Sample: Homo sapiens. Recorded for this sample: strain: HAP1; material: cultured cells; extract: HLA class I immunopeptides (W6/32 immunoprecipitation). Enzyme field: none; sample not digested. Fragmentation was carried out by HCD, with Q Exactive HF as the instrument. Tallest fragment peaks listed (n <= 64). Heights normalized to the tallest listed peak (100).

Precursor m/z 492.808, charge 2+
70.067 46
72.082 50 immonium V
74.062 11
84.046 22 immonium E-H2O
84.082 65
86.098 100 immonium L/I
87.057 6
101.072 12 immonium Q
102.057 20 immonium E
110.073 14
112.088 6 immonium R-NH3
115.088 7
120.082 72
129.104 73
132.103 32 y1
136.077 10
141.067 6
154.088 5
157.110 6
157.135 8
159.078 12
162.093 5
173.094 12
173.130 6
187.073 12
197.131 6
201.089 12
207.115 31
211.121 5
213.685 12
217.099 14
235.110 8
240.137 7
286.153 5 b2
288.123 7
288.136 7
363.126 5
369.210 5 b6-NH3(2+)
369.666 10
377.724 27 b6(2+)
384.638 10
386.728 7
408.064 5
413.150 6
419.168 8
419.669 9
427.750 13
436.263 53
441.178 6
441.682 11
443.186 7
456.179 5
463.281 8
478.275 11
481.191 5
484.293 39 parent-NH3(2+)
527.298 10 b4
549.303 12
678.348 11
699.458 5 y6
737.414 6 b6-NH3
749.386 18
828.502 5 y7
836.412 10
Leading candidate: RELQARVL
Assignment confidence: 99%
Modifications: none; Elemental formula: C42H77N15O12; Backbone bonds with an ion: 5 of 7; Protein: Tetratricopeptide repeat protein 21B (TTC21B, Q7Z4L5); Neutral mass: 983.601 Da